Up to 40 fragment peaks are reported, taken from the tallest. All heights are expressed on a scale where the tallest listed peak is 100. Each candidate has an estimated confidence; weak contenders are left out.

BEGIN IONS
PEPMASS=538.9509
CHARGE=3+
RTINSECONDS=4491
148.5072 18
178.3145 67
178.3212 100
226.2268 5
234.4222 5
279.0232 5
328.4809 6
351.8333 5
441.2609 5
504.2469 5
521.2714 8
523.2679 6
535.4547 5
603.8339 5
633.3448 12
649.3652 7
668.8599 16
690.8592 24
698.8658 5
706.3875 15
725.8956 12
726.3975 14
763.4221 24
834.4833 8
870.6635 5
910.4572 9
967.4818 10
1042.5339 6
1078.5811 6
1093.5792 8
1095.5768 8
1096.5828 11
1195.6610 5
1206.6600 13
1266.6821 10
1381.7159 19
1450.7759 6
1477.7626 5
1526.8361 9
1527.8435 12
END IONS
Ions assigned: 698.8658 [y12^2] | 523.2679 [z4] | 910.4572 [z7 +KC(+57.02)V] | 967.4818 [z8 +G] | 1095.5768 [z9 +K] | 633.3448 [z11^2 +AV] | 690.8592 [z12^2 +D] | 504.2469 [b5] | 668.8599 [b12^2] | 521.2714 [c5] | 649.3652 [c6 +K] | 706.3875 [c7 +G] | 834.4833 [c8 +K] | 1093.5792 [c10 +C(+57.02)V] | 1206.6600 [c11 +L] | 603.8339 [c11^2] | 1450.7759 [c13 +FP] | 725.8956 [c13^2] | 1096.5828 [z9+H] | 1266.6821 [z11+H] | 1381.7159 [z12+H] | 726.3975 [c13^2 13C]
ID: AFDAVKGKC(+57.02)VLFPY, 99%
PTMs: carbamidomethylation on C9; Elemental formula: C77H115N17O19S; Precursor mass error: +2.0 ppm; Intensity explained: 44%; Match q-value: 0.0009; Neutral mass: 1613.831 Da; Order not shown by the fragments: A1-F2, A4-V5, C9-V10

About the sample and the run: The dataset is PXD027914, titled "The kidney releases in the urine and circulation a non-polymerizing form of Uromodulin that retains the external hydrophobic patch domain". Sample source (organism): Homo sapiens. The study asks whether a non-polymerizing form of uromodulin that keeps the external hydrophobic patch (THP+EHP) exists in urine and serum. Uromodulin was immunoprecipitated from human urine (after removing polymerizing THP) or from serum and digested with trypsin or chymotrypsin to map its C terminus by LC-MS/MS with different fragmentation modes. Experimental condition: method: Orbitrap Fusion Lumos, chymotrypsin digest, EThcD. Proteins were subjected to digestion with chymotrypsin. The method of fragmentation was EThcD.